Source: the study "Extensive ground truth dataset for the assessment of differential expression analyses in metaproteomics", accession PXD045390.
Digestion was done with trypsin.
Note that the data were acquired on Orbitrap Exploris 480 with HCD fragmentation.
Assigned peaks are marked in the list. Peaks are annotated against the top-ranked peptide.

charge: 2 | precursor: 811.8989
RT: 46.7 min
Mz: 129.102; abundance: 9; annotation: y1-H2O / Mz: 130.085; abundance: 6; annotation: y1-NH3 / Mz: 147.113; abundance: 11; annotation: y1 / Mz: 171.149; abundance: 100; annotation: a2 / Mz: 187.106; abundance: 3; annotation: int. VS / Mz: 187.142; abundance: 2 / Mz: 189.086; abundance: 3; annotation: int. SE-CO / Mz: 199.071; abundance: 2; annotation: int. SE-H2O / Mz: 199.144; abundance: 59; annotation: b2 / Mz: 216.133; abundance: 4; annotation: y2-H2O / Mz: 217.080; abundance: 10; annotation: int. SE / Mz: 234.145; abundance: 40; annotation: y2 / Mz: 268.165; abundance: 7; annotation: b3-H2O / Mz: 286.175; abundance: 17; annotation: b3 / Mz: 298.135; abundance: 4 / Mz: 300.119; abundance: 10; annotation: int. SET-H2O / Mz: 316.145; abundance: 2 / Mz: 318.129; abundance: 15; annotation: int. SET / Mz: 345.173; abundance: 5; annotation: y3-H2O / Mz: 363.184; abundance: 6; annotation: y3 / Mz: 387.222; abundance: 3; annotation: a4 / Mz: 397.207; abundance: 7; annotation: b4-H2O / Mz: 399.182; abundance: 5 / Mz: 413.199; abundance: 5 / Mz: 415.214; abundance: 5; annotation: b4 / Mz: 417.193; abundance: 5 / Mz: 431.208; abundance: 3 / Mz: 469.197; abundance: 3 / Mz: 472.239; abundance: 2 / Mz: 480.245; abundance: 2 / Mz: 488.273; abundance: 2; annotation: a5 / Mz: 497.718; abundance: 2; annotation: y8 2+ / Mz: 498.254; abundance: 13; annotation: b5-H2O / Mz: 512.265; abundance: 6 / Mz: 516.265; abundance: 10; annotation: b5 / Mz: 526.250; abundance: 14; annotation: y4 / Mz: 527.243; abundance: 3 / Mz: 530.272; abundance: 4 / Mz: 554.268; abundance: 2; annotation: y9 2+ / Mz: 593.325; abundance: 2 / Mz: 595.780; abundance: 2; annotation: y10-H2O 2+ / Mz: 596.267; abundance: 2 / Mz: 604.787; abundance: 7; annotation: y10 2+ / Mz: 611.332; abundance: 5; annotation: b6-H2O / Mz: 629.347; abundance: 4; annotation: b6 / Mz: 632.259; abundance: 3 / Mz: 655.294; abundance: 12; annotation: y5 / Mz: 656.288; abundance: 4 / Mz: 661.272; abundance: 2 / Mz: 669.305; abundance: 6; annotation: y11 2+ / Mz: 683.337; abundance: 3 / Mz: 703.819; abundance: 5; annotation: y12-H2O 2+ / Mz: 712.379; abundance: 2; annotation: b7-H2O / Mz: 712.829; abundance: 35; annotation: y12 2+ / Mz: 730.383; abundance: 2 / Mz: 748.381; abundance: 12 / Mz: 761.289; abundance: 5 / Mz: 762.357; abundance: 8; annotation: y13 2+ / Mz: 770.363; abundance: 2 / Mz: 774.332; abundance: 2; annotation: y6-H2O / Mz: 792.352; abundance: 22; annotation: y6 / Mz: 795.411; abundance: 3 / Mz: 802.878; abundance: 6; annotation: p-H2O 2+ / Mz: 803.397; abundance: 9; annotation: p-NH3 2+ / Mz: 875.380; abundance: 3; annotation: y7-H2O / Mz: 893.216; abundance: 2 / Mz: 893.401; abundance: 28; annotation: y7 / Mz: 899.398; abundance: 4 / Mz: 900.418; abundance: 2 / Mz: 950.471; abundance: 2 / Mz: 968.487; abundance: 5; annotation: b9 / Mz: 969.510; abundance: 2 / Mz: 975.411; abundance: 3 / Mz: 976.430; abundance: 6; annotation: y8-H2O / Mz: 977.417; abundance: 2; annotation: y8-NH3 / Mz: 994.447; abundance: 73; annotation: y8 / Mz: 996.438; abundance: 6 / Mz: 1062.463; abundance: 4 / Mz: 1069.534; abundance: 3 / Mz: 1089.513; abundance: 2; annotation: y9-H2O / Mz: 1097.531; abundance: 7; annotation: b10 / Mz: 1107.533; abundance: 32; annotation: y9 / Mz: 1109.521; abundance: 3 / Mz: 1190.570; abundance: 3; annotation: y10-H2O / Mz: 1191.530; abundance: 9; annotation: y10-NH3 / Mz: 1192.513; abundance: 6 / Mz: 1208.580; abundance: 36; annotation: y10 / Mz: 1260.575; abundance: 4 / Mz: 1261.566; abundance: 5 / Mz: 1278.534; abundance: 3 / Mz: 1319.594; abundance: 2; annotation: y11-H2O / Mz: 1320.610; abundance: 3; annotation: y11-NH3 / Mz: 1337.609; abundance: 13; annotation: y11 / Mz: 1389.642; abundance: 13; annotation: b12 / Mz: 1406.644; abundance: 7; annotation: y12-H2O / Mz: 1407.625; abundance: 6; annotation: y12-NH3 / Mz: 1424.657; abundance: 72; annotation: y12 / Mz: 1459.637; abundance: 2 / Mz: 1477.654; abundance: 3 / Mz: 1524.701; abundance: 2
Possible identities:
* VVSETITTHEYESK | 0.50
* VVSETLTTHEYESK | 0.50
Measured neutral mass: 1621.783 Da